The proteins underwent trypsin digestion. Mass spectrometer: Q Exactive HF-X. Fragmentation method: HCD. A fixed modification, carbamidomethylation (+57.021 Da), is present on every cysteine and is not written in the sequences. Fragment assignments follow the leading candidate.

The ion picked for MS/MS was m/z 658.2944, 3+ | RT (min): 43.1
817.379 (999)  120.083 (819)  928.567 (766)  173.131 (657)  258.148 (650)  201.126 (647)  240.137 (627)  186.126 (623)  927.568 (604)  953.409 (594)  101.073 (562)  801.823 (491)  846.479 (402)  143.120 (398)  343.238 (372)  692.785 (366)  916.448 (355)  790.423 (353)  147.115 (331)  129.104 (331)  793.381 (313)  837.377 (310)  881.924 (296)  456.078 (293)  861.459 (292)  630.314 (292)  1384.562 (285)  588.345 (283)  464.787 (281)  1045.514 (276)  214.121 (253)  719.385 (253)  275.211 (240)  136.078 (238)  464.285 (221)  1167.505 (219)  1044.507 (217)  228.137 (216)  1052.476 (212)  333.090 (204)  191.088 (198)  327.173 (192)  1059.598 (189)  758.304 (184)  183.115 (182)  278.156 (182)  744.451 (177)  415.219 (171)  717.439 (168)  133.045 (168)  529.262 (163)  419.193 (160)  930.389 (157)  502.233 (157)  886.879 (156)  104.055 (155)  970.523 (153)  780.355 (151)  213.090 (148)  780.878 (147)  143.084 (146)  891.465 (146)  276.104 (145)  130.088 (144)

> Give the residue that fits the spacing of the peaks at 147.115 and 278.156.
The spacing of 131.041 matches methionine (M), whose residue mass is 131.040.

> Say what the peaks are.
- 147.115: y1
- 278.156: y2
- 415.219: y3
- 529.262: y4
- 630.314: y5
- 793.381: y6
- 953.409: y7
- 1052.476: y8
- 1167.505: y9
- 1384.562: y11
- 692.785: y11++
- 758.304: y12++
- 801.823: y13++
- 886.879: y15++
- 930.389: y16++
- 201.126: b2
- 258.148: b3
- 129.104: y1-H2O
- 130.088: y1-NH3
- 183.115: b2-H2O
- 240.137: b3-H2O
- 173.131: a2
- 276.104: int. SMG
- 333.090: int. GCD
- 104.055: M immonium
- 133.045: C(cam) immonium
- 136.078: Y immonium

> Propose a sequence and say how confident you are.
LSGISMGCDVCYTNHMK
Certainty: 0.99
Probably mixed in: TREDISDVQPDLVLDKK/3 at m/z 657.69, with y2 275.211, b4 502.233, b7 817.379, b8 916.448, y8 927.568, b9 1044.507